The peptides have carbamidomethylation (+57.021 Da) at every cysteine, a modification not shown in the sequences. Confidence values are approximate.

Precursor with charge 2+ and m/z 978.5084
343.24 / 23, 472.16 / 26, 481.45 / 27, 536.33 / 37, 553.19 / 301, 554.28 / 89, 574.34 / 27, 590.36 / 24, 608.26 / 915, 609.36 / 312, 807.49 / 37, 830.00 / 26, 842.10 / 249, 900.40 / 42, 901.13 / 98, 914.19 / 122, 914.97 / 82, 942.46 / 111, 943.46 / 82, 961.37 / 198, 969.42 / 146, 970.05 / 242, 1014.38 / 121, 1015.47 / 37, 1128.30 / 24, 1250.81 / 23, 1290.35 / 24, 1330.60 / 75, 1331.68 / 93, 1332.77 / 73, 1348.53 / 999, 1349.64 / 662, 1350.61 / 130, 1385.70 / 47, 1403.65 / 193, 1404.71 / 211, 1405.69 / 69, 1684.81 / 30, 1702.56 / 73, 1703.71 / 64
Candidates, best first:
1) RPPSDLYLPPPDHGAPAR	good
Modified residues: none; Elemental formula: C88H134N26O25; Matched intensity: 75%; Backbone bonds with an ion: 4 of 17; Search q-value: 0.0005; Order taken from the database: R1-D5, L6-L8, P9-D12, H13-A15, P16-R18
Fragment annotation: {"y3": 343.24, "b5-17": 536.33, "b5": 553.19, "b5 iso1": 554.28, "y6-18": 590.36, "y6": 608.26, "y6 iso1": 609.36, "b15^2": 807.49, "b8": 942.46, "b8 iso1": 943.46, "parent-18^2": 969.42, "y10": 1014.38, "y10 iso1": 1015.47, "b12-18": 1330.60, "b12-17": 1331.68, "b12-17 iso1": 1332.77, "b12": 1348.53, "b12 iso1": 1349.64, "y13-18": 1385.70, "y13": 1403.65, "y13 iso1": 1404.71, "y16-18": 1684.81}

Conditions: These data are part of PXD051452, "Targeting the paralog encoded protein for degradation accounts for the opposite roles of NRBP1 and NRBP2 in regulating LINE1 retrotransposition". The sample was prepared from Homo sapiens. Recorded for this sample: strain: MCF-7; material: cells; extract: immunoprecipitate, in-gel trypsin digest. The enzyme used for digestion was trypsin. Fragment tolerance: 0.5 m/z.